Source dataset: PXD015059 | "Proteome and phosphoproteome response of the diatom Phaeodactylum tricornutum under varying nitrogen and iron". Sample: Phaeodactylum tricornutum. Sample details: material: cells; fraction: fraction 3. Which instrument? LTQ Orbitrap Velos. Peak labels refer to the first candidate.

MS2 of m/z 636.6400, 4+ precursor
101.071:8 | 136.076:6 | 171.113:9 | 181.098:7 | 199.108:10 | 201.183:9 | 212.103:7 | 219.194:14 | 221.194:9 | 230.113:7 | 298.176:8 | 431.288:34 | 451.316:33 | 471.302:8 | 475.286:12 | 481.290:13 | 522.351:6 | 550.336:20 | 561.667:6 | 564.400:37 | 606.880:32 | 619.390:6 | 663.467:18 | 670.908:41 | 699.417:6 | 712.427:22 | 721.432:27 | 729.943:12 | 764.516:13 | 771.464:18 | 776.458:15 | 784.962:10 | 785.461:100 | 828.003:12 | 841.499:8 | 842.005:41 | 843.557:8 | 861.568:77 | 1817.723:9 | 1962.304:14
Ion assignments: y1 +K[iTRAQ8plex] at 451.32, y2 +I at 564.40, y3 +V at 663.47, y4 +T at 764.52, y5 +P at 861.57, y5 2+ at 431.29, b3 2+ +[iTRAQ8plex]-GK[iTRAQ8plex]F at 471.30, b5 2+ +GT at 550.34, b6 2+ +L at 606.88, b7 2+ +Q at 670.91, b8 2+ +T at 721.43, b9 2+ +Q at 785.46, b10 2+ +I at 842.01, y5-H2O at 843.56, b8-H2O 2+ at 712.43, b9-H2O 2+ at 776.46, internal-PT-CO at 171.11, internal-PT-H2O at 181.10, internal-PT at 199.11, internal-QT-H2O at 212.10, internal-QT at 230.11, internal-PTV at 298.18, imm Q at 101.07
Suggested sequence: [iTRAQ8plex]-GK[iTRAQ8plex]FGTLQTQIPTVIK[iTRAQ8plex]
Confidence in the match: 0.99
Other possibilities: none found
Modified residues: an iTRAQ 8-plex tag on the N-terminus, an iTRAQ 8-plex tag on K2 and an iTRAQ 8-plex tag on K15
Chemical formula: C96[13C]21H199N28[15N]3O30
Monoisotopic mass: 2542.5615 Da
Precursor error: -12.0 ppm
Bond coverage: 11 of 14
Measured neutral mass: 2542.531 Da